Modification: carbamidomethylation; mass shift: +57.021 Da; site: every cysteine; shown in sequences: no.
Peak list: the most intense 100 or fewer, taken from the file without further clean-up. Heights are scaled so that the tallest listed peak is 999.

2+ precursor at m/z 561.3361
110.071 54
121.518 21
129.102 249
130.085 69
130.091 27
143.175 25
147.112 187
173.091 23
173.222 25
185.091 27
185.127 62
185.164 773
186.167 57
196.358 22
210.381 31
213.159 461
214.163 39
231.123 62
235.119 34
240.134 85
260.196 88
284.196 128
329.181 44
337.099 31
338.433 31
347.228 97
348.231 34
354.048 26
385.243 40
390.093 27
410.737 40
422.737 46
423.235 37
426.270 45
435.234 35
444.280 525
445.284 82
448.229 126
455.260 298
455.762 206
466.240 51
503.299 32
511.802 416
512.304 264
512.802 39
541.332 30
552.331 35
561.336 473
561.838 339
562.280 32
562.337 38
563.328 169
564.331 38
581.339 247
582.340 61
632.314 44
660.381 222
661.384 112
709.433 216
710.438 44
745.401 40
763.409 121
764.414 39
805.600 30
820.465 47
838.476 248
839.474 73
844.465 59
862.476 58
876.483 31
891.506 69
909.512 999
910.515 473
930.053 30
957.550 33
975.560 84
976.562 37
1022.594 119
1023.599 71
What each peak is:
- y(1), 147.112
- y(2), 260.196
- y(3), 347.228
- y(4), 444.280
- y(5), 581.339
- y(6), 709.433
- y(7), 838.476
- y(8), 909.512
- y(8)²⁺, 455.260
- y(9), 1022.594
- y(9)²⁺, 511.802
- b(2), 213.159
- b(3), 284.196
- b(5), 541.332
- b(8), 862.476
- b(9), 975.560
- y(1)-H2O, 129.102
- y(1)-NH3, 130.085
- y(4)-H2O, 426.270
- y(5)-H2O, 563.328
- y(7)-H2O, 820.465
- y(7)-H2O²⁺, 410.737
- y(8)-H2O, 891.506
- b(6)-H2O, 660.381
- b(8)-H2O, 844.465
- b(8)-H2O²⁺, 422.737
- b(9)-H2O, 957.550
- a(2), 185.164
- p-H2O²⁺, 552.331
- p²⁺, 561.336
- internal PS, 185.091
- internal LA, 185.127
- internal HP, 235.119
- internal AEK, 329.181
- internal HPSI, 435.234
- internal AEKH, 466.240
- Imm-H, 110.071
- a(2) isotope, 186.167
- b(2) isotope, 214.163
- y(3) isotope, 348.231
- b(8)-H2O²⁺ isotope, 423.235
- y(4) isotope, 445.284
- y(8)²⁺ isotope, 455.762
- y(9)²⁺ isotope, 512.304
- y(9)²⁺ 2nd isotope, 512.802
- p²⁺ isotope, 561.838
- p²⁺ 2nd isotope, 562.337
- y(5)-H2O isotope, 564.331
- y(5) isotope, 582.340
- b(6)-H2O isotope, 661.384
- y(6) isotope, 710.438
- y(7) isotope, 839.474
- y(8) isotope, 910.515
- b(9) isotope, 976.562
- y(9) isotope, 1023.599
ID: VLAEKHPSIK
Confidence: 99%
Mods: none
Chemical formula: C51H88N14O14
Explained intensity: 90%
Cleavages seen: 9 of 9
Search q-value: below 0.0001
Protein match: precorrin-2 dehydrogenase (Fjoh_1506, A5FJT8)
Location: 56-65
Organism: Flavobacterium johnsoniae
Stretches of unproven order: none

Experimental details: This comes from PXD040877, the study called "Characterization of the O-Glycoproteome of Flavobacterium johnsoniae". Sample species: Flavobacterium johnsoniae UW101. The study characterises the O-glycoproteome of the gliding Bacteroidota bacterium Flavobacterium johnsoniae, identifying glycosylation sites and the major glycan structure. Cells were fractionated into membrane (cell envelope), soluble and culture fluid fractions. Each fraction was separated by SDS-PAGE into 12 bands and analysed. Experimental condition: strain: UW101; extract: SDS-PAGE gel bands, trypsin digest. The enzyme used for digestion was trypsin. Acquired on Orbitrap Fusion Lumos.